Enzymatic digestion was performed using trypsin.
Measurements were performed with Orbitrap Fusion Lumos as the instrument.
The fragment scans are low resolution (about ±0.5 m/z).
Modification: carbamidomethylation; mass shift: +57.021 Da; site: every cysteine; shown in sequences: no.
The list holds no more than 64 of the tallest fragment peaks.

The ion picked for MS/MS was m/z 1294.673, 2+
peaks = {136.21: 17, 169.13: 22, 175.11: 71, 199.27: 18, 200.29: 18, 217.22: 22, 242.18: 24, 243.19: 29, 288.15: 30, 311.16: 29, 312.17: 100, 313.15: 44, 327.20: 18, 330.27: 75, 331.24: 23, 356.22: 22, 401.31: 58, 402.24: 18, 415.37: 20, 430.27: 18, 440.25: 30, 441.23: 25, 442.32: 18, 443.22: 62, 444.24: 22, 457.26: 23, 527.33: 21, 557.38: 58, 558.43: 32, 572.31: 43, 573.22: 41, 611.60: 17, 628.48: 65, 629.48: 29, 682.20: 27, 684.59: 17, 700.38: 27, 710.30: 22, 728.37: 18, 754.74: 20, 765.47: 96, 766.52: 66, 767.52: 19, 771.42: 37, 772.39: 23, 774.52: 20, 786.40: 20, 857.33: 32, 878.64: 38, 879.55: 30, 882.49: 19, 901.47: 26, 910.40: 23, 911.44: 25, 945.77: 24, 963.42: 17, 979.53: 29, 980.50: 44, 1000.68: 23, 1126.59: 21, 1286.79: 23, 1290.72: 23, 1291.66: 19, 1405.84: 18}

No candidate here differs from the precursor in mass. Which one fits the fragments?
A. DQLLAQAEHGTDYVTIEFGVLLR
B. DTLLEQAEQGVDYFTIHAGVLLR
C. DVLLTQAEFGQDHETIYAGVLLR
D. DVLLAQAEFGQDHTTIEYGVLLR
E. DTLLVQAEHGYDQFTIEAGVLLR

B = DTLLEQAEQGVDYFTIHAGVLLR.

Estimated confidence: 99%
Fragment ions:
  136.21 immonium Y
  175.11 y(1)
  217.22 b(2)
  288.15 y(2)
  312.17 b(3)-H2O
  330.27 b(3)
  401.31 y(3)
  402.24 y(3) M+1
  443.22 b(4)
  444.24 b(4) M+1
  557.38 y(5)
  572.31 b(5)
  628.48 y(6)
  629.48 y(6) M+1
  700.38 b(6)
  765.47 y(7)
  771.42 b(7)
  772.39 b(7) M+1
  878.64 y(8)
  882.49 b(8)-H2O
  979.53 y(9)
  1126.59 y(10)